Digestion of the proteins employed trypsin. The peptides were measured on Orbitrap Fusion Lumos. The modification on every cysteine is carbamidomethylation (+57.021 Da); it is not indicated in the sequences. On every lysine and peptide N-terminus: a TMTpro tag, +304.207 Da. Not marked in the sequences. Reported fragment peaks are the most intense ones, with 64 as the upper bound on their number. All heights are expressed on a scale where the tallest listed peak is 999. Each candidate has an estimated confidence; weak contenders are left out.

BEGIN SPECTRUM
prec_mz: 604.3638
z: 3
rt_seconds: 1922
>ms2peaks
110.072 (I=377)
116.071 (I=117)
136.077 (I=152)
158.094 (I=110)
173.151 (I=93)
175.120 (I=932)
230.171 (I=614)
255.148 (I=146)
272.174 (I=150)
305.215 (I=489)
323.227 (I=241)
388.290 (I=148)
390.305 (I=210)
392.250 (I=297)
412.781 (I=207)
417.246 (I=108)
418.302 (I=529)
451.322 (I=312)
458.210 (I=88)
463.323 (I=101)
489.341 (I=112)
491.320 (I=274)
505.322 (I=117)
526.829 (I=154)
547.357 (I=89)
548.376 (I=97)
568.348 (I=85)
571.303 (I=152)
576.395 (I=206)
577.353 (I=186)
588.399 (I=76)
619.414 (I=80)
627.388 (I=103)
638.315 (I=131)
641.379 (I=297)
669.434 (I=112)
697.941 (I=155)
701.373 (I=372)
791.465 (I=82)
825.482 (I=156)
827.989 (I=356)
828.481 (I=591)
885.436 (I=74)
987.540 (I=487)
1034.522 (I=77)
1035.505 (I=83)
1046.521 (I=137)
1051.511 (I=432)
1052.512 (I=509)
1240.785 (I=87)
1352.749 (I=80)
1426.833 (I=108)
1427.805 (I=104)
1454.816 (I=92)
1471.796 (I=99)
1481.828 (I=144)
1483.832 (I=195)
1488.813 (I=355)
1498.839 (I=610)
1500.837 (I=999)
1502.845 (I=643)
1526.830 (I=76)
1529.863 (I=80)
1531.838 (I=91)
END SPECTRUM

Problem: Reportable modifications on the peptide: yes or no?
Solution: No, none.

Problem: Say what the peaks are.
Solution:
- 175.120: y1
- 305.215: cleaved tag
- 987.540: y8
- 641.379: b6²⁺
- 392.250: b1
- 412.781: b2²⁺
- 577.353: b5²⁺
- 526.829: b4²⁺
- 158.094: y1-NH3
- 417.246: y3
- 568.348: b5-H2O²⁺

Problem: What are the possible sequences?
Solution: SKPMTQILER, 99%